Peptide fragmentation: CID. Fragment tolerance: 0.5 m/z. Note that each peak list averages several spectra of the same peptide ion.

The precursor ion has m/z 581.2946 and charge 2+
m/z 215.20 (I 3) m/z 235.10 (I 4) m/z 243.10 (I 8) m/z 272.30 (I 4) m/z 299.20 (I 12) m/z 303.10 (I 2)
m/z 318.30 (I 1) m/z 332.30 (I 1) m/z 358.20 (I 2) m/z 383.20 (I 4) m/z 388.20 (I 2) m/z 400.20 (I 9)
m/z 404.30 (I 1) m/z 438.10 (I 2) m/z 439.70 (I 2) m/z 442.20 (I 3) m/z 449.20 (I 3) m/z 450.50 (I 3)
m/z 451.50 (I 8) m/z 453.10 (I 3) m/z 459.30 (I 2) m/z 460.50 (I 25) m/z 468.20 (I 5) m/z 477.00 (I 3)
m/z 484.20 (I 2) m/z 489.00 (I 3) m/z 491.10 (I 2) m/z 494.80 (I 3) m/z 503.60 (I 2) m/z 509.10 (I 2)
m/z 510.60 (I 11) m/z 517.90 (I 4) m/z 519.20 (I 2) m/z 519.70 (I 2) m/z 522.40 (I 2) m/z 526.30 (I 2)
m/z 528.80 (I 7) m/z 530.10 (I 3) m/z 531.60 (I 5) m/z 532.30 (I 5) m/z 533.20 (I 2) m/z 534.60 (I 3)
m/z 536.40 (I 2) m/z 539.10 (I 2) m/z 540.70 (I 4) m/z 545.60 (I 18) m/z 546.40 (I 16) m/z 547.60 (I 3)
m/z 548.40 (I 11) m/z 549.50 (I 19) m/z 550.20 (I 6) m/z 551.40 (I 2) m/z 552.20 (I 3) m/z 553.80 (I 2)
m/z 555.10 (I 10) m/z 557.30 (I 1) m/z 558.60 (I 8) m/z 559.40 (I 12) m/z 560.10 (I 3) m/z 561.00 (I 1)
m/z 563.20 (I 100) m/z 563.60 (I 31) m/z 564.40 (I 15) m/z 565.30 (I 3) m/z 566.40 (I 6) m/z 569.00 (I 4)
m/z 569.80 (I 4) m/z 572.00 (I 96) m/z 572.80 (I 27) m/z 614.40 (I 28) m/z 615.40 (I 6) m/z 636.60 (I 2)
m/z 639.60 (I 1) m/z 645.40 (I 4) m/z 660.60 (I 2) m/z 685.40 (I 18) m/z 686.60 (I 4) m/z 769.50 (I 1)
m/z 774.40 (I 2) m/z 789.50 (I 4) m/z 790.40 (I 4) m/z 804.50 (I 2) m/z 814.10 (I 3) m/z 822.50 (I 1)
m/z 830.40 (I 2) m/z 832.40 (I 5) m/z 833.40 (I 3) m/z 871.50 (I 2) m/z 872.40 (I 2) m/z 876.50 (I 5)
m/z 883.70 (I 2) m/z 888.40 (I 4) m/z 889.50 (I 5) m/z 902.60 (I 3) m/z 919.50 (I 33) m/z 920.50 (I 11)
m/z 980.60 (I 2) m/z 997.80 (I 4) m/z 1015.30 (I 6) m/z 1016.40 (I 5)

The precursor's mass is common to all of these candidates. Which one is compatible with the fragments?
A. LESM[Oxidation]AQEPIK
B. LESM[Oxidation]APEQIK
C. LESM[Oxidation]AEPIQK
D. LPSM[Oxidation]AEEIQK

B

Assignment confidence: 99%
Peak labels:
y5 614.40
y6 +A 685.40
y7 +M[Oxidation] 832.40
y8 +S 919.50
y8 2+ 460.50
b2 +LE 243.10
b5 +SM[Oxidation]A 548.40
b6 +P 645.40
b7 +E 774.40
y8-H2O 2+ 451.50
a2 215.20
a4 449.20
p-H2O 2+ 572.00
y5 13C 615.40
y6 13C 686.60
y7 13C 833.40
y8 13C 920.50